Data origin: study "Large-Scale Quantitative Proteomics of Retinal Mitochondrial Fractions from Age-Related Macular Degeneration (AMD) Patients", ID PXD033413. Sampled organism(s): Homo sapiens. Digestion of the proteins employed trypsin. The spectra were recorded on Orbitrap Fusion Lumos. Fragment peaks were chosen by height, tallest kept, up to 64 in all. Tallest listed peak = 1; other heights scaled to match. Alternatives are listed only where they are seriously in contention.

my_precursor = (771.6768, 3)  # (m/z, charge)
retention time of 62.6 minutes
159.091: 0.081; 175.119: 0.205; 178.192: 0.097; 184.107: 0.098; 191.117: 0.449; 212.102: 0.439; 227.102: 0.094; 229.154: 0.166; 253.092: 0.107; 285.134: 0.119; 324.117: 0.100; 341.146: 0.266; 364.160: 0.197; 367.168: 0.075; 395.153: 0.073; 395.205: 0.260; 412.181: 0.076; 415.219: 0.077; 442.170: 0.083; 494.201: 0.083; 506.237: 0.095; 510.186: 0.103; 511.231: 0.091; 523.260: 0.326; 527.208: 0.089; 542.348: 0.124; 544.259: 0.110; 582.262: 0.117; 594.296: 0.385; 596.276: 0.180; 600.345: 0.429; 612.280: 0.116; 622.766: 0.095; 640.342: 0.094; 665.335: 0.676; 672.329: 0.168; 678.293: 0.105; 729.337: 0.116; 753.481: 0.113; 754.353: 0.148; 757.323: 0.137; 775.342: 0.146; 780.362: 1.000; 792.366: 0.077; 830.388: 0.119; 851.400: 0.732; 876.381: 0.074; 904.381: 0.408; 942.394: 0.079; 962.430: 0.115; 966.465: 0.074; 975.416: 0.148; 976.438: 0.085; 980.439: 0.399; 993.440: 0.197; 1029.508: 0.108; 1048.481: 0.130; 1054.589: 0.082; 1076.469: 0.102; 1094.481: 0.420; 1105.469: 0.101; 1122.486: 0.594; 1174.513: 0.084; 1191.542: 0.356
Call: AFPEHFTYEPNEADAAQGYR
How sure: almost certain
Modified residues: none
Formula: C104H141N27O34
Theoretical neutral mass: 2312.0134 Da
Matched intensity: 70%
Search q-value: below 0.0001
Protein: Glycogen [starch] synthase, muscle (GYS1, P13807)
Location: 616-635
Residues the ladder does not order: A1-H5, G18-Y19
Peak labels:
- y1, 175.119
- internal PN-CO, 184.107
- a2, 191.117
- internal PN, 212.102
- internal PE, 227.102
- internal HF, 285.134
- internal EPN, 341.146
- internal PEH, 364.160
- y3, 395.205
- internal PNEA, 412.181
- y4-NH3, 506.237
- internal FPEH, 511.231
- y4, 523.260
- internal PNEAD, 527.208
- b5, 582.262
- y5, 594.296
- y11(2+), 596.276
- internal PEHFT, 612.280
- y6, 665.335
- b6, 729.337
- internal PEHFTY, 775.342
- y7, 780.362
- b7, 830.388
- y8, 851.400
- y9-H2O, 962.430
- b8-H2O, 975.416
- y9, 980.439
- b8, 993.440
- y10-H2O, 1076.469
- y10, 1094.481
- b9, 1122.486
- y11-NH3, 1174.513
- y11, 1191.542